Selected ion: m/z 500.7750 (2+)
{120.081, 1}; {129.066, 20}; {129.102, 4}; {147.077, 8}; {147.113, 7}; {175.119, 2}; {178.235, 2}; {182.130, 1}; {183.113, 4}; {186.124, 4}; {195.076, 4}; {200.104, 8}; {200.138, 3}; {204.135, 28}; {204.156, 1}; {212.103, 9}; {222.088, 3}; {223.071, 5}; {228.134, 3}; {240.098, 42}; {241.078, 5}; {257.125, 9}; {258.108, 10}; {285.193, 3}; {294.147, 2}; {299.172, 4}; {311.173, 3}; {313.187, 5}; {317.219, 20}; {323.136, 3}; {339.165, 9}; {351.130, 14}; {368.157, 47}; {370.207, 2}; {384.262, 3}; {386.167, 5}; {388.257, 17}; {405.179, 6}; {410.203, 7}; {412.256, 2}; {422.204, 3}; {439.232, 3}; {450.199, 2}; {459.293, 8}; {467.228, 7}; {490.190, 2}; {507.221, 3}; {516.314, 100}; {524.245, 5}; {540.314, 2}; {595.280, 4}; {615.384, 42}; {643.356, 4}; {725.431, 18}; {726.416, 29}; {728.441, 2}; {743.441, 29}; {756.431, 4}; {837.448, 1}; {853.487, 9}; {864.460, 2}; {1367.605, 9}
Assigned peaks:
  129.066 internal GA
  129.102 y1-H2O
  147.113 y1
  186.124 y2-H2O
  200.104 internal GAA
  200.138 internal QV-CO
  204.135 y2
  228.134 internal QV
  240.098 b2-H2O
  257.125 internal QQ
  258.108 b2
  299.172 internal VGAA
  313.187 internal GAAL
  317.219 y3
  368.157 b3-H2O
  386.167 b3
  388.257 y4
  459.293 y5
  467.228 b4-H2O
  516.314 y6
  524.245 b5-H2O
  595.280 b6-H2O
  615.384 y7
  726.416 y8-NH3
  743.441 y8
Ranked matches:
1. EQQVGAALGK (0.99)
Modifications: none | Formula: C42H73N13O15 | Bond coverage: 8 of 9 | From protein: ATP-citrate synthase (LOC113505697, A0A7E5WTZ2) | Stretches of unproven order: E1-Q2

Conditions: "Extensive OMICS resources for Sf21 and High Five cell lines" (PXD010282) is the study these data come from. Species in the dataset: Spodoptera frugiperda and Trichoplusia ni. Sample conditions: strain: High Five; material: cells; extract: tryptic peptides, high pH reversed-phase prefractionated; method: MaxQuant Andromeda peak list, HCD FTMS. enzyme=trypsin. The peak lists were processed by MaxQuant, which moves fragments of known charge to their 1+ m/z.